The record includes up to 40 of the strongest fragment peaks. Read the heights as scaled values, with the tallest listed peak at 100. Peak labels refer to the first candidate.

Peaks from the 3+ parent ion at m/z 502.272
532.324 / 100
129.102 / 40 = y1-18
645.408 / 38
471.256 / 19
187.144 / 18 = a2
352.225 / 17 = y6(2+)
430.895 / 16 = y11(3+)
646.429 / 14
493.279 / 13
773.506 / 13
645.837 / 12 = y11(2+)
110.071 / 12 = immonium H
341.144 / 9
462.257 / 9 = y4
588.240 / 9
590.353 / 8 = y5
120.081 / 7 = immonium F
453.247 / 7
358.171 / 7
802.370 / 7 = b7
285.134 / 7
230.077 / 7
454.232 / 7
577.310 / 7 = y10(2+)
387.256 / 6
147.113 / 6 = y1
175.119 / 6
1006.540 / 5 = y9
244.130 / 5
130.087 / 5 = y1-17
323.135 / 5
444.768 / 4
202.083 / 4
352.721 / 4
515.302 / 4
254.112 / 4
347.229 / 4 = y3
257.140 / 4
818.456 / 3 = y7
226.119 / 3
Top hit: TLHFSTDLKDSLK (confidence 99%)
Modified residues: none
Elemental formula: C67H109N17O22
From protein: UDP-glucose 6-dehydrogenase (Celly_2639, F0R9W1)
Position in protein: 63-75
Organism: Cellulophaga lytica
Neutral mass: 1503.794 Da
Further peaks fit a co-eluting peptide: NDKLPLFR [z=2] - 175.119 [y1]; 230.077 [b2]; 358.171 [b3]; 471.256 [b4]; 532.324 [y4]; 645.408 [y5]; 773.506 [y6]

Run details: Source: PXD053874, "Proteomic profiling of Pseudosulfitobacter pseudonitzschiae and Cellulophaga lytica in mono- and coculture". Species listed for the study: Cellulophaga lytica and Pseudosulfitobacter pseudonitzschiae. The enzyme used for digestion was trypsin. Run on Orbitrap Exploris 480, fragmented with HCD.